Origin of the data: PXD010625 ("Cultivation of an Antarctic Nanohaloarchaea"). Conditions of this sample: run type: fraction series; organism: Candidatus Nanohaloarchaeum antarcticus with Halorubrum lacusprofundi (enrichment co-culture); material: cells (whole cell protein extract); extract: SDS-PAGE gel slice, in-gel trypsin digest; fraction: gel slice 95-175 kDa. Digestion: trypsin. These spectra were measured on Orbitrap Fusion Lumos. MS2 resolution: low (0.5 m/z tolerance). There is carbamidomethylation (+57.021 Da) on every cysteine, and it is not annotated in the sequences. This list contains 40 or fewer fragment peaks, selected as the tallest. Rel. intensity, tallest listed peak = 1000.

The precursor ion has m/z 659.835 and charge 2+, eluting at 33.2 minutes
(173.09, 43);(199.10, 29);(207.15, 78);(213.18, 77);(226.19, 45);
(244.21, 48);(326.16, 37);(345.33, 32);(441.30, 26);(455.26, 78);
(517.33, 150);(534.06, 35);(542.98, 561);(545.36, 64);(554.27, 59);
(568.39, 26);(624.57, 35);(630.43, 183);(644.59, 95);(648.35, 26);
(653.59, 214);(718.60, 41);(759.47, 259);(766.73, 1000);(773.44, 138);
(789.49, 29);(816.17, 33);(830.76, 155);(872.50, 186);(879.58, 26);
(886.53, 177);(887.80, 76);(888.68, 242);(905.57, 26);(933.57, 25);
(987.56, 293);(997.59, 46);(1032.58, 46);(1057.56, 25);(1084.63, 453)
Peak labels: 207.15 -> a2 | 345.33 -> y3 | 517.33 -> y5 | 542.98 -> y10 2+ | 624.57 -> y11 2+ | 630.43 -> y6 | 759.47 -> y7 | 872.50 -> y8 | 987.56 -> y9 | 1084.63 -> y10
Candidate: AYPDIEIGDAVR, confident, 99%
Mods: none
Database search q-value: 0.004
Observed mass: 1317.655 Da
Stretches of unproven order: G8-D9, A10-R12